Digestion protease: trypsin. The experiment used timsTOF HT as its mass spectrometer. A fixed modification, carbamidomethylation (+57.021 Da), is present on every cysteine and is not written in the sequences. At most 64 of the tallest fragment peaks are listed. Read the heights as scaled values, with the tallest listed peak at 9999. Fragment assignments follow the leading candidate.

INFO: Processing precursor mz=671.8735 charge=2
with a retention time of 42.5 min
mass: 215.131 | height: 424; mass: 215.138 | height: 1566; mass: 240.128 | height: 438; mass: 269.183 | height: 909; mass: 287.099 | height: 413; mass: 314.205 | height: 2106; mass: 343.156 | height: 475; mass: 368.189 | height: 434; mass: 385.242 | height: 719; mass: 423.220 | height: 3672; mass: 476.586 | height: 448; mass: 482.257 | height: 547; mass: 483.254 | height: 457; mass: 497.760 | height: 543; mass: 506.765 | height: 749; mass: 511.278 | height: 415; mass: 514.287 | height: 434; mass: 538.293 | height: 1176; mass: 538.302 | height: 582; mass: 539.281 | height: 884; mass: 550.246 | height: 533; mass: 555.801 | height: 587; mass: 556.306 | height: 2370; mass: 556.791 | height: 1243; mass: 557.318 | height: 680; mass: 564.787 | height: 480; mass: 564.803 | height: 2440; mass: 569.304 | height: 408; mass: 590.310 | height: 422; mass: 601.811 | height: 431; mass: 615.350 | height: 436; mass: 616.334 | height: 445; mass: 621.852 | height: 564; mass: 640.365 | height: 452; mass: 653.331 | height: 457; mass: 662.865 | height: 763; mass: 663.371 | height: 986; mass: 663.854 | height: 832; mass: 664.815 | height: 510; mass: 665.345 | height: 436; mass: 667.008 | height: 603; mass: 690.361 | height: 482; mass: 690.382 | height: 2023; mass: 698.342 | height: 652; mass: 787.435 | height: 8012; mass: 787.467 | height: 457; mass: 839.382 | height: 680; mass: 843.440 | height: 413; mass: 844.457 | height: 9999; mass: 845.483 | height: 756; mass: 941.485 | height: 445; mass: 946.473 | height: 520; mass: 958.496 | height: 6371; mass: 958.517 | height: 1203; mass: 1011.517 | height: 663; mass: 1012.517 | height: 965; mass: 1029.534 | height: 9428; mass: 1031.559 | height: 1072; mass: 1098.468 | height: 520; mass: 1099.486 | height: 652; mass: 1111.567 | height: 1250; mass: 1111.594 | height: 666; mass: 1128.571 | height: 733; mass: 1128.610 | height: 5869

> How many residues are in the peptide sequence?
It contains 13 residues.

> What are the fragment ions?
* 215.138 = b2
* 314.205 = b3
* 385.242 = b4
* 423.220 = y3
* 482.257 = b5-17
* 506.765 = y10-17(2+)
* 538.302 = b6-18
* 539.281 = b6-17
* 555.801 = y11-18(2+)
* 556.306 = b6
* 564.803 = y11(2+)
* 662.865 = parent-18(2+)
* 663.371 = parent-18(2+) M+1
* 690.382 = y6
* 787.435 = y7
* 844.457 = y8
* 958.496 = y9
* 1011.517 = y10-18
* 1012.517 = y10-17
* 1029.534 = y10
* 1111.567 = y11-17
* 1128.610 = y11

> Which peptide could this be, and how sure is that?
TIVANGPPGIFEK
Confidence: high
Runners-up: none

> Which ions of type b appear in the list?
b2, b3, b4 and b6.

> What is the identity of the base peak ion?
The signal at m/z 844.457 corresponds to y8, namely the last 8 residues (GPPGIFEK), charge 1+.

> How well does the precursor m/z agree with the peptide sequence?
The calculated m/z comes out at 671.8719, for an error of +2.4 ppm.